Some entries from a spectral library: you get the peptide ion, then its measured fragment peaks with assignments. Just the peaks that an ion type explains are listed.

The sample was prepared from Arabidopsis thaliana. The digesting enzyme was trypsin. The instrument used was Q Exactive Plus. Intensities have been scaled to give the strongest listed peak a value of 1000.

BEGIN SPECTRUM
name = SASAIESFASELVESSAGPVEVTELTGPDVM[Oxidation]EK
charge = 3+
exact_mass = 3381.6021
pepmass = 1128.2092
#m/z|интенсивность|отнесение
120.080|75|imm(F)
129.102|97|y1-H2O
155.080|61|internal-GP
159.076|90|b2
228.098|85|b3-H2O
229.118|71|internal-VE
254.150|89|internal-GPV
276.154|58|y2
299.135|174|b4-H2O
317.146|193|b4
330.166|70|internal-IES
412.220|81|b5-H2O
423.192|291|y3
425.239|56|internal-PVEV
430.234|127|b5
522.256|115|y4
541.252|83|b6-H2O
559.274|80|b6
628.287|126|b7-H2O
716.335|63|y6-H2O
734.346|381|y6
775.364|108|b8-H2O
791.357|1000|y7
793.366|136|b8
830.417|74|y15++
846.397|80|b9-H2O
864.404|109|b9
892.410|554|y8
1005.488|301|y9
1062.472|123|b11-H2O
1080.490|93|b11
1134.551|130|y10
1175.567|60|b12-H2O
1193.555|87|b12
1235.590|298|y11
1292.647|62|b13
1334.655|144|y12
1463.711|109|y13
1659.804|95|y15
1716.866|89|y16
END SPECTRUM
Estimated probability: 99%

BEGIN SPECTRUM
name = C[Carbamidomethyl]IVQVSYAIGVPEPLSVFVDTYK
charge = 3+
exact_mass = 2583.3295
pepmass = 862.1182
#m/z|интенсивность|отнесение
101.071|63|imm(Q)
102.055|60|imm(E)
120.080|603|imm(F)
129.102|406|y1-H2O
130.086|138|y1-NH3
136.075|628|imm(Y)
147.112|233|y1
157.132|111|internal-AI-CO
171.111|128|internal-IG
183.149|356|internal-PL-CO
185.128|115|internal-AI
199.108|547|internal-PE-CO
201.122|175|internal-LS
211.143|231|internal-PL
213.160|69|internal-IV
227.102|814|internal-PE
228.134|112|internal-VQ
242.150|143|internal-AIG
246.127|237|a2
274.119|223|b2
298.176|118|internal-PLS
373.186|122|b3
501.250|171|b4
526.249|144|y4
584.811|254|y10++
600.308|190|b5
687.348|119|b6
772.383|317|y6
832.395|142|b7-H2O
850.405|137|b7
871.442|143|y7
903.433|122|b8-H2O
921.445|419|b8
958.481|382|y8
984.496|66|y18-NH3++
1071.569|109|y9
1091.542|192|b10
1168.607|669|y10
1394.694|1000|y12
END SPECTRUM
Estimated probability: 99%

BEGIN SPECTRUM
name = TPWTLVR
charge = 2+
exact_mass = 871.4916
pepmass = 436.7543
#m/z|интенсивность|отнесение
112.087|48|imm(R-NH3)
158.092|96|y1-NH3
159.092|386|imm(W)
171.112|469|a2
175.119|375|y1
185.164|419|internal-LV-CO
197.127|56|internal-TL-H2O
199.108|192|b2
213.160|55|internal-LV
215.140|184|internal-TL
256.144|185|internal-PW-CO
274.186|73|y2
284.139|161|internal-PW
329.190|99|y5-NH3++
377.220|83|y6-H2O++
386.225|416|y6++
387.272|173|y3
488.318|852|y4
656.391|67|y5-H2O
657.380|51|y5-NH3
674.391|1000|y5
771.447|160|y6
END SPECTRUM
Estimated probability: 99%

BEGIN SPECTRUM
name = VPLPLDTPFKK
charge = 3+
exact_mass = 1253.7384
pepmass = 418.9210
#m/z|интенсивность|отнесение
120.080|1000|imm(F)
129.102|930|y1-H2O
130.086|291|y1-NH3
147.112|454|y1
169.133|409|a2
197.130|472|b2
260.168|103|y4++
275.208|216|y2
308.195|60|internal-PLP
310.211|198|b3
326.168|598|internal-PLD
373.220|265|internal-PFK
407.265|126|b4
422.277|206|y3
427.218|54|internal-PLDT
464.269|154|y8-H2O++
473.269|794|y8++
519.331|707|y4
536.309|144|internal-PLPLD
620.370|260|y5
635.370|125|b6
717.393|56|y6-H2O
735.400|513|y6
848.480|304|y7
945.547|803|y8
END SPECTRUM
Estimated probability: 99%

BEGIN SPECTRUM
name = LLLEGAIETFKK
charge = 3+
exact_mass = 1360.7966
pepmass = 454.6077
#m/z|интенсивность|отнесение
102.055|75|imm(E)
120.080|538|imm(F)
129.101|323|y1-H2O
130.086|71|y1-NH3
147.112|129|y1
199.181|1000|a2
227.174|350|b2
242.150|41|internal-GAI
258.107|51|internal-EGA
275.209|96|y2
300.154|104|internal-LEG
371.192|74|internal-LEGA
422.277|49|y3
447.253|43|y8++
502.776|72|y9-H2O++
523.321|157|y4
568.317|37|y10++
634.355|76|y5-H2O
652.369|186|y5
765.448|142|y6
836.498|53|y7
893.501|390|y8
1022.544|166|y9
END SPECTRUM
Estimated probability: 99%